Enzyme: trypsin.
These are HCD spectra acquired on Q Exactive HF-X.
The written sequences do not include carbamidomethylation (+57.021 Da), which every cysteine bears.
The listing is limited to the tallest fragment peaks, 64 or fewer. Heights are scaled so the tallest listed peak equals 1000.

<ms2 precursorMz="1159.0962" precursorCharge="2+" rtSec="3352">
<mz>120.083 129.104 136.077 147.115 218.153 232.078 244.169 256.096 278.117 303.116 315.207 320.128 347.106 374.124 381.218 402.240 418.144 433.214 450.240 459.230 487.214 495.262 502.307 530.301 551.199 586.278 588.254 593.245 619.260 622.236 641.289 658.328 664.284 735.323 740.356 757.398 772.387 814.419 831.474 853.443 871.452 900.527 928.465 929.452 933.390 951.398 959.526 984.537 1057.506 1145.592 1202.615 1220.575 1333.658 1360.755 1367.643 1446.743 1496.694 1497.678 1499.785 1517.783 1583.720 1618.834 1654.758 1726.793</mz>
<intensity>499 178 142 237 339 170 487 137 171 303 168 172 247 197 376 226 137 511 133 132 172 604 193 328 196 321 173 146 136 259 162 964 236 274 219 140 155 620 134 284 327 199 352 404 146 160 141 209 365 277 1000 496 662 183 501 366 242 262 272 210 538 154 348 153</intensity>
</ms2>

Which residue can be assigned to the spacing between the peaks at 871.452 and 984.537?
Gap: 113.085 | Match: leucine or isoleucine (L/I) | Residue mass: 113.084

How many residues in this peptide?
Length: 22 residues.

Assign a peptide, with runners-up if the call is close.
IVDEELTALMGGEQSTIQSAPK
Chance of being right: 99%

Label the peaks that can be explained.
129.104 y1-H2O, 147.115 y1, 244.169 y2, 315.207 y3, 374.124 DEE internal, 402.240 y4, 530.301 y5, 586.278 b5, 658.328 y13-H2O^2, 831.474 y8, 853.443 b8-H2O, 871.452 b8, 959.526 y9, 984.537 b9, 1145.592 y11, 1202.615 y12, 1333.658 y13, 1446.743 y14, 1499.785 y15-H2O, 1517.783 y15, 1618.834 y16
Probably co-isolated: LGFDCAASEFYENGVYNYAK, 2+, precursor 1159.52. Ions: 218.153 y2, 381.218 y3, 433.214 b4, 495.262 y4, 593.245 b5, 664.284 b6, 735.323 b7, 757.398 y6, 814.419 y7, 928.465 y8, 951.398 b9, 1057.506 y9, 1220.575 y10, 1367.643 y11, 1496.694 y12, 1583.720 y13, 1654.758 y14